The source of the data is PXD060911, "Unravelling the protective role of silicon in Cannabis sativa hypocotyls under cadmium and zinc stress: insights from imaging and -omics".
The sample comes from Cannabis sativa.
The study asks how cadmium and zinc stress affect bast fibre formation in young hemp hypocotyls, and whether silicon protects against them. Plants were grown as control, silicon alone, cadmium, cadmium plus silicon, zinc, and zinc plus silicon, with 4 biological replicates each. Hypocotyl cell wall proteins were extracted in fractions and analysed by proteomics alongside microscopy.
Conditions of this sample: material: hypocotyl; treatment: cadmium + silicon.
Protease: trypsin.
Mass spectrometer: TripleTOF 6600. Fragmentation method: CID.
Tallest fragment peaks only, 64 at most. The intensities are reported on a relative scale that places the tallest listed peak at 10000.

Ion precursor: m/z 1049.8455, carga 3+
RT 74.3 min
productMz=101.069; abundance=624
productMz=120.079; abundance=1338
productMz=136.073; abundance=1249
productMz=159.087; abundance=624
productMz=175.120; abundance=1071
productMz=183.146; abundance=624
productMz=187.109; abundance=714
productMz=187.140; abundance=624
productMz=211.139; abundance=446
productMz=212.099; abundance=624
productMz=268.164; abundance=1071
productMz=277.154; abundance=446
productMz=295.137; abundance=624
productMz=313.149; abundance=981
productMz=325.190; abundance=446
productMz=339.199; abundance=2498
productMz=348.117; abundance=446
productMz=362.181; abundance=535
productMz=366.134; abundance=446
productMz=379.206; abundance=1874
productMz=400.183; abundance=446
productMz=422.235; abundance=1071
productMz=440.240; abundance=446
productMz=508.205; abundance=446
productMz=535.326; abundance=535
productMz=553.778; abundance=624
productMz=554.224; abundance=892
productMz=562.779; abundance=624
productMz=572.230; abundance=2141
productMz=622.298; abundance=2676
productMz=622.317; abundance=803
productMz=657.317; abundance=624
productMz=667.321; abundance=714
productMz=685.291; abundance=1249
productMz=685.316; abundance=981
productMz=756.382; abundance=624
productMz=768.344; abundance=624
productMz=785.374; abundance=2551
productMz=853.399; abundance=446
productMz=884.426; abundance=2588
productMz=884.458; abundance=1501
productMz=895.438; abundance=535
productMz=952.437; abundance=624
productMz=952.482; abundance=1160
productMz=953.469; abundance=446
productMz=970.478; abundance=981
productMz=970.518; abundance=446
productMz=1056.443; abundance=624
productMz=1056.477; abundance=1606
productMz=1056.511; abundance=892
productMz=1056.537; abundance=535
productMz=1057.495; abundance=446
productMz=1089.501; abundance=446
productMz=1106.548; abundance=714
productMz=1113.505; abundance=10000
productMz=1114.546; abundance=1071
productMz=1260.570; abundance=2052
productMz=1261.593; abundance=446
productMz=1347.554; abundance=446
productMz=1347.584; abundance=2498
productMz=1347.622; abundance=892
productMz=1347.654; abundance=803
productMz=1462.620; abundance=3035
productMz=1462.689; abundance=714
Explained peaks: immonium Q (101.069) | immonium F (120.079) | immonium Y (136.073) | y1 (175.120) | b2 (187.109) | b3-H2O (268.164) | LY internal (277.154) | PSQ-H2O internal (295.137) | PSQ internal (313.149) | PLQ internal (339.199) | y3-NH3 (362.181) | y3 (379.206) | PSQS internal (400.183) | PSQSGD internal (572.230) | y5 (622.317) | y6-NH3 (768.344) | y6 (785.374) | y7 (884.426) | b10-H2O (952.482) | b10-NH3 (953.469) | b10 (970.478) | y9 (1056.477) | y19²⁺ (1089.501) | y10 (1113.505) | y11 (1260.570) | y12 (1347.622) | y13 (1462.620)
ID: VSVPSQSGDLPLQTLYDSFGGDVYGWGFR (confidence 90%)
Chemical formula: C144H207N35O45
Share of listed intensity explained: 60%
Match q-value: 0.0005